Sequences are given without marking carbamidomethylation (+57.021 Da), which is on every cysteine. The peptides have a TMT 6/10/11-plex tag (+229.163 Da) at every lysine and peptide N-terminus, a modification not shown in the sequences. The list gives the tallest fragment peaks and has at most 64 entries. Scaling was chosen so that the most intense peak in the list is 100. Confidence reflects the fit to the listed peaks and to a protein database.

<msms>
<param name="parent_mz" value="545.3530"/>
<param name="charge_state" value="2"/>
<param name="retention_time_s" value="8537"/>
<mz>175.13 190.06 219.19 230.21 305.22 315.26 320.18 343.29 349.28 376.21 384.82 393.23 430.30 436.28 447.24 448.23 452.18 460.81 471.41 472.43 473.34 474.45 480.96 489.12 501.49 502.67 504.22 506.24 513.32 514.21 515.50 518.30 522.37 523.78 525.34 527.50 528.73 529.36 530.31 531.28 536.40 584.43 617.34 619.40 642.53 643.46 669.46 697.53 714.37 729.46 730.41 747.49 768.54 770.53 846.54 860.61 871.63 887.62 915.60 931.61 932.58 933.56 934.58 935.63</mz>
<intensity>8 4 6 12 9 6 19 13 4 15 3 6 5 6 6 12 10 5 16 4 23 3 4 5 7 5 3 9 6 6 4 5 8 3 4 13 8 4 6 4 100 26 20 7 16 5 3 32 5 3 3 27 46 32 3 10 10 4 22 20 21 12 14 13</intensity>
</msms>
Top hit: LQLIAFR
Conf.: almost certain
PTMs: only the fixed ones; Elemental formula: C49[13C]4H89N12[15N]O11; Mass error: +0.5 ppm; Intensity explained: 47%; Residues whose order the peaks leave open: none
Annotation:
p-H2O++	536.40
b5	768.54
b4	697.53
y6	747.49
b3	584.43
b6	915.60
b2	471.41
y3-NH3	376.21
b1	343.29
y2-NH3	305.22
y4	506.24
y1	175.13
y5	619.40
a1	315.26
y3	393.23
a6	887.62
b2 isotope	472.43
y6-H2O	729.46

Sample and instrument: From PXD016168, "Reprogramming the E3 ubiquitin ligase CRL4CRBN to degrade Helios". The analysed material came from Homo sapiens. Sample conditions: run type: fraction series; strain: Jurkat; material: cells; health: T-cell acute lymphoblastic leukemia cell line; time: 4 hours; tmt channels: vehicle (DMSO) x3, ALV1 1 µM, ALV2 1 µM; fraction: 8. Protease: trypsin. Instrument: Orbitrap Fusion Lumos (fragmentation by CID). Low-resolution MS/MS; allow 0.5 m/z on fragment masses.